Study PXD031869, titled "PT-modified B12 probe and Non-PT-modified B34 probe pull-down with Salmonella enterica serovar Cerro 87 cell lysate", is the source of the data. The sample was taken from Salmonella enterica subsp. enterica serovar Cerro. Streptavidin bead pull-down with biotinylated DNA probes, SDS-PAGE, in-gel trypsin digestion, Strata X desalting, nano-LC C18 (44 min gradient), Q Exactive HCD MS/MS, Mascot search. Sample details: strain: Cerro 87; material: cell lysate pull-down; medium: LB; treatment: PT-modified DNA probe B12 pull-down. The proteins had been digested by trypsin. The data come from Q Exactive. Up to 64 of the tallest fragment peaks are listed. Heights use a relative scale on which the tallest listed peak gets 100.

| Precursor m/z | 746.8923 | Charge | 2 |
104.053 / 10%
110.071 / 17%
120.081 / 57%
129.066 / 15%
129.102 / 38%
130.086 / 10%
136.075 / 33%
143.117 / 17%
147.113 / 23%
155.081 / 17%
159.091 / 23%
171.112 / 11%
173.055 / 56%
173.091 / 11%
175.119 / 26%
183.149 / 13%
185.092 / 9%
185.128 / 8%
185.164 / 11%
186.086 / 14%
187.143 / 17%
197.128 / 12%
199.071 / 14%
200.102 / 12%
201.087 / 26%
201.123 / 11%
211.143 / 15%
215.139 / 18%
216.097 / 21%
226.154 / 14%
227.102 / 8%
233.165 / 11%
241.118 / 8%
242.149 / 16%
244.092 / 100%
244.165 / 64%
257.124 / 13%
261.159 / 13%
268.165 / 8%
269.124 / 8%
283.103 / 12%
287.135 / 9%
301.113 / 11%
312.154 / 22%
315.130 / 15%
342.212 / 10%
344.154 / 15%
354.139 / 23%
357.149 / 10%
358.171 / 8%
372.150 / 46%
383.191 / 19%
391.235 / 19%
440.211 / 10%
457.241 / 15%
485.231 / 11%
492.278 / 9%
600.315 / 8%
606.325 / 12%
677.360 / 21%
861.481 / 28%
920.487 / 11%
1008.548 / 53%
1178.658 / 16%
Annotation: {"147.113": "y1 +K", "244.165": "y2 +P", "391.235": "y3 +F", "492.278": "y4 +T", "606.325": "y5 +N", "677.360": "y6 +A", "861.481": "y8 +LA", "1008.548": "y9 +F", "1178.658": "y11 +GI", "173.055": "b2 +DG", "244.092": "b3 +A", "315.130": "b4 +A", "372.150": "b5 +G", "485.231": "b6 +I", "129.102": "y1-H2O", "130.086": "y1-NH3", "226.154": "y2-H2O", "354.139": "b5-H2O", "216.097": "a3", "287.135": "a4", "344.154": "a5", "457.241": "a6", "129.066": "GA internal", "143.117": "GI-CO internal", "171.112": "GI internal", "185.128": "LA internal", "186.086": "AN internal", "200.102": "GAA internal", "233.165": "IF-CO internal", "242.149": "AGI internal", "257.124": "AAN internal", "261.159": "IF internal", "358.171": "AANT internal", "120.081": "imm(F)"}
Possible peptides: {"DGAAGIFLAANTFPK": 0.99}
Elemental formula: C69H105N17O20
Calculated monoisotopic mass: 1491.7722 Da
Bonds covered: 12 of 14
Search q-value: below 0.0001
Observed mass: 1491.770 Da
Order taken from the database: D1-G2, L8-A9